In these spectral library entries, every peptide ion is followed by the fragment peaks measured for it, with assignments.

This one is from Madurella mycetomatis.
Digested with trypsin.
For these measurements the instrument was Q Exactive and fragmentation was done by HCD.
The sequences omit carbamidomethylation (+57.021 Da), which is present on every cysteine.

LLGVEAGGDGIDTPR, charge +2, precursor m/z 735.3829
155.0813 [4%] | 157.0972 [20%] = GV internal | 158.0919 [3%] = y1-NH3 | 159.0913 [4%]
171.1128 [8%] = LG internal | 173.0920 [4%] = EA-CO internal | 175.1190 [17%] = y1 | 195.0886 [12%]
199.1075 [4%] = TP internal | 199.1804 [80%] = a2 | 201.0872 [5%] = EA internal | 201.1238 [7%] = VE-CO internal
212.1030 [5%] | 215.1389 [4%] | 225.1592 [3%] | 227.1752 [63%] = b2
229.1181 [7%] = VE internal | 230.0765 [5%] = GGD internal | 242.1855 [5%] | 244.1647 [5%]
252.1703 [4%] | 255.1448 [20%] = y2-NH3 | 270.1811 [10%] = LGV internal | 272.1716 [28%] = y2
284.1965 [67%] = b3 | 286.1391 [20%] = GVE internal | 287.0988 [4%] = GGDG internal | 294.1556 [5%]
300.1570 [4%] = VEA internal | 329.1929 [30%] | 355.2076 [5%] = y3-H2O | 355.2703 [13%]
356.1930 [6%] = y3-NH3 | 357.1732 [4%] | 371.1927 [4%] | 372.1891 [5%]
373.2191 [82%] = y3 | 399.2248 [5%] = LGVE internal | 412.1464 [4%] | 469.1663 [4%]
471.2188 [5%] = y4-NH3 | 488.2460 [15%] = y4 | 490.2782 [4%] | 601.3288 [3%] = y5
614.3304 [7%] | 658.3510 [100%] = y6 | 704.3425 [4%] | 718.3764 [5%]
773.3742 [10%] = y7 | 817.4271 [4%] | 830.3996 [19%] = y8 | 843.3968 [5%]
870.4054 [3%] | 887.4198 [84%] = y9 | 914.4197 [5%] | 930.5093 [5%]
940.4502 [3%] = y10-H2O | 958.4580 [84%] = y10 | 1043.4762 [4%] | 1069.4930 [20%] = y11-H2O
1087.4999 [77%] = y11 | 1186.5750 [8%] = y12 | 1225.5746 [3%] = y13-H2O | 1243.5908 [60%] = y13
Confidence in the match: 0.99

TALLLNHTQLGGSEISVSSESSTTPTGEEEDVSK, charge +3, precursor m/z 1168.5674
145.0973 [6%] = a2 | 167.3097 [5%] | 173.0918 [9%] = b2 | 199.0712 [8%] = SE-H2O internal
199.1072 [9%] = TP internal | 217.0813 [10%] = SE internal | 232.1168 [8%] | 234.1459 [17%] = y2
236.5476 [7%] | 286.1015 [12%] | 286.1762 [16%] = b3 | 318.4185 [7%]
333.2128 [11%] = y3 | 385.1700 [22%] = PTGE internal | 399.2604 [12%] = b4 | 448.2412 [8%] = y4
514.2125 [12%] = PTGEE internal | 577.2844 [17%] = y5 | 643.2543 [9%] = PTGEEE internal | 683.2549 [10%]
706.3246 [14%] = y6 | 758.2775 [40%] | 864.4980 [15%] = b8 | 892.3818 [24%] = y8
992.5574 [31%] = b9 | 1072.5044 [10%] | 1073.4847 [11%] | 1090.4866 [100%] = y10
1105.6306 [36%] = b10 | 1191.5348 [26%] = y11 | 1379.6218 [18%] = y13 | 1435.7582 [29%] = b14
1466.6395 [14%] = y14 | 1467.6565 [19%] | 1549.8616 [20%] | 1550.8246 [12%]
2630.3745 [13%]
Confidence in the match: 0.99

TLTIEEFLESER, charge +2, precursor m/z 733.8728
142.1230 [5%] | 143.1181 [3%] | 150.0586 [5%] | 158.0925 [4%] = y1-NH3
159.0923 [3%] | 169.1329 [4%] | 175.1188 [20%] = y1 | 185.0923 [5%]
187.1441 [100%] = a2 | 188.4870 [3%] | 193.1556 [3%] | 196.7231 [3%]
197.1288 [11%] = b2-H2O | 199.1803 [5%] | 200.1387 [5%] | 201.1236 [14%]
211.1439 [4%] | 213.0876 [6%] | 215.1390 [47%] = b2 | 219.1496 [9%]
223.4270 [4%] | 229.1182 [12%] | 231.0974 [4%] | 237.1241 [4%]
243.1096 [4%] | 243.1344 [16%] = IE internal | 244.1632 [4%] | 249.1235 [4%] = EF-CO internal
263.1416 [7%] | 269.1242 [4%] | 277.1183 [5%] = EF internal | 294.1445 [4%]
298.1472 [3%] | 298.1757 [25%] = b3-H2O | 316.1869 [8%] = b3 | 342.2054 [6%]
344.1783 [5%] | 353.1801 [4%] | 377.1427 [4%] | 391.1956 [17%] = y3
406.1576 [5%] | 471.2450 [7%] | 473.2292 [4%] | 520.2365 [15%] = y4
568.1227 [5%] | 568.2260 [6%] | 633.3206 [12%] = y5 | 686.3594 [5%]
780.3904 [22%] = y6 | 880.4680 [6%] | 909.4308 [33%] = y7 | 1020.4609 [7%] = y8-H2O
1038.4731 [56%] = y8 | 1151.5499 [22%] = y9 | 1252.6165 [31%] = y10
Confidence in the match: 0.99

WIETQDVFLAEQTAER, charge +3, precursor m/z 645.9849
157.1336 [18%] = LA-CO internal | 159.0916 [21%] = immonium W | 173.0918 [10%] = TA internal | 175.1189 [42%] = y1
185.0921 [7%] | 185.1284 [16%] = LA internal | 187.0865 [9%] | 187.1077 [7%]
200.1424 [7%] | 201.0867 [15%] = AE internal | 201.1238 [7%] | 207.1131 [13%]
213.0869 [10%] | 226.1187 [7%] | 227.1535 [7%] | 229.1183 [8%]
230.1132 [10%] = y4-NH3^2 | 233.1651 [13%] = FL-CO internal | 235.1076 [8%] | 240.0973 [7%]
244.0930 [9%] = QD internal | 255.1490 [15%] | 261.1600 [8%] = FL internal | 269.1240 [7%]
272.1760 [33%] = a2 | 283.1445 [7%] | 287.1354 [12%] = y2-NH3 | 300.1704 [10%] = b2
304.1611 [13%] = y2 | 323.1337 [16%] | 328.1149 [9%] | 330.1858 [7%]
341.1447 [21%] | 345.1420 [15%] = TQD internal | 373.2267 [7%] | 375.1977 [19%] = y3
400.2198 [12%] | 401.2236 [13%] | 412.1843 [10%] | 429.2119 [9%] = b3
456.1731 [15%] | 472.2386 [12%] = IETQ internal | 474.1833 [13%] = ETQD internal | 476.2464 [40%] = y4
530.2571 [7%] = b4 | 573.2499 [7%] | 586.1978 [7%] | 586.2905 [10%] = y5-H2O
587.2772 [20%] = y5-NH3 | 604.3052 [47%] = y5 | 682.3573 [10%] | 715.3391 [17%] = y6-H2O
733.3456 [52%] = y6 | 756.3286 [9%] | 773.3431 [24%] = b6 | 787.3648 [7%]
804.3837 [100%] = y7 | 854.4073 [7%] = b7-H2O | 872.4100 [12%] = b7 | 900.4396 [7%] = y8-NH3
917.4686 [42%] = y8 | 923.4866 [7%] | 1019.4835 [7%] = b8 | 1064.5352 [29%] = y9
Confidence in the match: 0.99